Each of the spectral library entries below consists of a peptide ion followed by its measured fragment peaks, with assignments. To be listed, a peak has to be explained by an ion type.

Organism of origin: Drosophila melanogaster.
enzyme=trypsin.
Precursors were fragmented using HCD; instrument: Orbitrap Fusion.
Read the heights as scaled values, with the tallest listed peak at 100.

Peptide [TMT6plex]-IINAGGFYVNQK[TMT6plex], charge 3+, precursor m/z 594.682
120.081 45 F immonium
136.076 59 Y immonium
230.170 28 whole tag
315.260 6 a1
343.254 15 b1
376.276 43 y1
456.339 13 b2
486.324 3 y2-H2O
487.308 9 y2-NH3
504.335 26 y2
570.382 23 b3
601.352 19 y3-NH3
613.425 3 a4
618.378 67 y3
641.419 12 b4
698.441 17 b5
700.420 11 y4-NH3
717.447 24 y4
727.468 5 a6
755.462 100 b6
863.484 4 y5-NH3
874.537 30 a7
880.511 7 y5
902.531 66 b7
1037.600 6 a8
1065.595 15 b8
Estimated confidence: high